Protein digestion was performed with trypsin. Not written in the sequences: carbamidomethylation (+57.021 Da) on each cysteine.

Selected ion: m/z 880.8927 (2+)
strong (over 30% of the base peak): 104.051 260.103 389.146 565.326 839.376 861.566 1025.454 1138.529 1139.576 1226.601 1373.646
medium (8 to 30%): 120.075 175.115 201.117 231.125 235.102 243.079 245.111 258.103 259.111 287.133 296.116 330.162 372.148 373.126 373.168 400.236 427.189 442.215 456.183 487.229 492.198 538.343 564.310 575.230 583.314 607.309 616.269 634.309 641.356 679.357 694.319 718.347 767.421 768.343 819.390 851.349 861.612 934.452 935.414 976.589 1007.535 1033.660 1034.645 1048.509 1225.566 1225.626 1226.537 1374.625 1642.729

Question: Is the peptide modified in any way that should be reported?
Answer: No modification to report.

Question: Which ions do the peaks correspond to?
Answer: y1 +R 175.115, y4 +FIE 564.310, y5 +D 679.357, y6 +C 839.376, y7 +W 1025.454, y8 +L 1138.529, y9 +S 1225.566, b2 +MQ 260.103, b3 +E 389.146, y2-NH3 287.133, b2-NH3 243.079, b6-H2O 718.347, internal LWCD 575.230, Imm-M 104.051

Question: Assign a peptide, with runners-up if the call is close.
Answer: MQEFSLWCDFIER
How sure: 99%